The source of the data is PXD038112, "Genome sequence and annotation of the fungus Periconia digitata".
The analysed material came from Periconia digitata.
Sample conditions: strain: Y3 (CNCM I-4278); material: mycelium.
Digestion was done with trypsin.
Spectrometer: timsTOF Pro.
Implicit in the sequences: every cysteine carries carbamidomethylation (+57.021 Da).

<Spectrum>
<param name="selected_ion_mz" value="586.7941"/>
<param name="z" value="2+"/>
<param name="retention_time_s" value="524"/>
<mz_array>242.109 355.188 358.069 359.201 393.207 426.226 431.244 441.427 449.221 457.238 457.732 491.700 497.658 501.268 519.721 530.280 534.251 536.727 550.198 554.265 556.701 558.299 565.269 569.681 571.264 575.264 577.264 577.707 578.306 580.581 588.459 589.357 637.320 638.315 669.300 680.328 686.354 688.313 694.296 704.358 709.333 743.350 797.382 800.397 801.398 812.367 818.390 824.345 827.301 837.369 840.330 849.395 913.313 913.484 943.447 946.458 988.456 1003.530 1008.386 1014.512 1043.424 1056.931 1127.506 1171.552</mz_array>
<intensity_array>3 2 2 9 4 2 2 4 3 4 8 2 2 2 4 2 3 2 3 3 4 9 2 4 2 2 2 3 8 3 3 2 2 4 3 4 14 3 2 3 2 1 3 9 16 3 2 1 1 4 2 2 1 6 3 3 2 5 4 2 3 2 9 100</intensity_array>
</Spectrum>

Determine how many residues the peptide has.
The peptide is 12 residues long.

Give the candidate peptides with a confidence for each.
1. ASTLNQGAAPSR - almost certain, 99%

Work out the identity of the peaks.
242.109 (b(3)-H2O), 359.201 (y(3)), 457.238 (y(9)(2+)), 501.268 (y(5)), 558.299 (y(6)), 686.354 (y(7)), 743.350 (b(8)), 797.382 (b(9)-NH3), 800.397 (y(8)), 913.484 (y(9)), 1014.512 (y(10))

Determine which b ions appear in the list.
b8.

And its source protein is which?
PH domain-containing protein (PDIGIT_LOCUS12013, A0A9W4UPQ9), residues 91 to 102.